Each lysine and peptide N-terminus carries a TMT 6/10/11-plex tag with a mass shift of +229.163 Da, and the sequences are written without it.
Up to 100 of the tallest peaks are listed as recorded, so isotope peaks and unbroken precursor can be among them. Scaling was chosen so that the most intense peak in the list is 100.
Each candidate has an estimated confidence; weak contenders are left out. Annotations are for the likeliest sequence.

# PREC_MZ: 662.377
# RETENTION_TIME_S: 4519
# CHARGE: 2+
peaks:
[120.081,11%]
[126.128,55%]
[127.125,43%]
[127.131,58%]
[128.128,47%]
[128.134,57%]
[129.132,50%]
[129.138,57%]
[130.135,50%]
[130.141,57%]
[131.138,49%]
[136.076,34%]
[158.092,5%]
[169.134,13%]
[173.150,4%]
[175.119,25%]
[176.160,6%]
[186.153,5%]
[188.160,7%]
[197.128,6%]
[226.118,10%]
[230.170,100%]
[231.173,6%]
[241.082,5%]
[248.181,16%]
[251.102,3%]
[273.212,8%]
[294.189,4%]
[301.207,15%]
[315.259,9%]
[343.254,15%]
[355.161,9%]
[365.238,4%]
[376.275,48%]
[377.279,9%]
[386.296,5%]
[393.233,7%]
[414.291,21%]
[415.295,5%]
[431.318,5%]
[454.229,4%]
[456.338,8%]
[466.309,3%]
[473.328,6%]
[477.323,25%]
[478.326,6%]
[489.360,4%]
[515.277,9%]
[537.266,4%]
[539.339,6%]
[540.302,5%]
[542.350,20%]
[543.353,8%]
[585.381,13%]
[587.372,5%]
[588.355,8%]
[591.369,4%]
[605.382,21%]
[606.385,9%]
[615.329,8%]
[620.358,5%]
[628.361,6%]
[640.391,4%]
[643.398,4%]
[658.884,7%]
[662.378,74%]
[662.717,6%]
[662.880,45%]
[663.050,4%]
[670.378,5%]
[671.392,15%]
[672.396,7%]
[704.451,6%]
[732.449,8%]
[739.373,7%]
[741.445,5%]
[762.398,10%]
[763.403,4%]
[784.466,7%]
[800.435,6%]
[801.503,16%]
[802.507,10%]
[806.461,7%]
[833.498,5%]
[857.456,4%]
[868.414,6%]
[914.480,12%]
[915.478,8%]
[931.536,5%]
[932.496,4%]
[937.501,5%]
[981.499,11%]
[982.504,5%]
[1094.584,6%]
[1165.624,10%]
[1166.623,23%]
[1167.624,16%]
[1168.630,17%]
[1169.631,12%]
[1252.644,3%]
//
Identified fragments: [(175.12, "y1"), (739.37, "y7"), (868.41, "y8"), (981.50, "y9"), (343.25, "b1"), (456.34, "b2"), (585.38, "b3"), (732.45, "b4"), (833.50, "b5"), (158.09, "y1-17"), (315.26, "a1"), (704.45, "a4"), (662.38, "precursor^2+"), (120.08, "imm. F"), (230.17, "intact tag"), (126.13, "tag reporter"), (127.13, "tag reporter"), (127.13, "tag reporter"), (128.13, "tag reporter"), (128.13, "tag reporter"), (129.13, "tag reporter"), (129.14, "tag reporter"), (130.14, "tag reporter"), (130.14, "tag reporter"), (131.14, "tag reporter"), (231.17, "intact tag M+1"), (662.88, "precursor^2+ M+1"), (982.50, "y9 M+1")]
Match: LLEFTTGSAR (almost certain)
Monoisotopic mass: 1322.7397 Da
Matched intensity: 57%
Protein match: HECT-type E3 ubiquitin transferase (Ube3a, Q9VTH1)
Protein positions: 903-912
Species: Drosophila melanogaster
Measured neutral mass: 1322.739 Da

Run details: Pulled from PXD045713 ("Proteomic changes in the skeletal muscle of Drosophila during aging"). The specimen is from Drosophila melanogaster. Sample conditions: run type: fraction series; strain: w1118; material: thorax (skeletal muscle), male; mixed conditions: age 1 week and 8 weeks; fraction: 7. The peptides come from proteins digested with trypsin. The measurements used Orbitrap Fusion as the mass spectrometer and HCD for fragmentation.